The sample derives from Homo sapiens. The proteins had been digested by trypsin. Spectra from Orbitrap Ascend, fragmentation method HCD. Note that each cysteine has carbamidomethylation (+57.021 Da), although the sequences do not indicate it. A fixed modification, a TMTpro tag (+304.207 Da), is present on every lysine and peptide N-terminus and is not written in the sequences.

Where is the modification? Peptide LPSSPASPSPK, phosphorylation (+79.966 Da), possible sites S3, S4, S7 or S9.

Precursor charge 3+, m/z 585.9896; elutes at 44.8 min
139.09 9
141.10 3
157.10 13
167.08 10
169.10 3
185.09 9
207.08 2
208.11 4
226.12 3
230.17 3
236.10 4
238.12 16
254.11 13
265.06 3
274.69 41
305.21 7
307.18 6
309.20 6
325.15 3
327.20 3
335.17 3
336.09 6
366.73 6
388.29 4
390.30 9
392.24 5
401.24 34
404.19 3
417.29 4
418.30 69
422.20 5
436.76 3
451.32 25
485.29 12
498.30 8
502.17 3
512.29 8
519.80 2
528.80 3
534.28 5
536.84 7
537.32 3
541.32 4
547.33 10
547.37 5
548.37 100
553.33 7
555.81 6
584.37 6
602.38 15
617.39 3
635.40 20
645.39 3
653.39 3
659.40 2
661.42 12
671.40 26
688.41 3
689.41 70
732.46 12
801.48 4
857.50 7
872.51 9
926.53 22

Take y4^2 at 366.73, y3 at 635.40 and y4 at 732.46: this evidence fits S7 and not S9. y7^2 at 534.28, b4 at 689.41 and b6 at 857.50 can be explained by S7 but not by S4. Checked against b3 at 602.38, b4 at 689.41 and b6 at 857.50: S7 fits, no fit for S3. Site = S7; peptide = LPSSPAS[+79.9663]PSPK.

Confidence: high
Fragment assignments:
451.32	y1
548.37	y2
274.69	y2^2
635.40	y3
732.46	y4
366.73	y4^2
534.28	y7^2
418.30	b1
602.38	b3
689.41	b4
857.50	b6
617.39	y3-H2O
309.20	y3-H2O^2
801.48	y5-H3PO4
401.24	y5-H3PO4^2
872.51	y6-H3PO4
436.76	y6-H3PO4^2
485.29	y7-H3PO4^2
528.80	y8-H3PO4^2
584.37	b3-H2O
671.40	b4-H2O
926.53	b7-H3PO4
390.30	a1
661.42	a4
553.33	precursor-H3PO4^3
141.10	int PA-CO
157.10	int PS-CO
167.08	int PS-H2O
169.10	int PA
185.09	int PS
265.06	int S[+79.9663]P
336.09	int PAS[+79.9663]
305.21	tag ion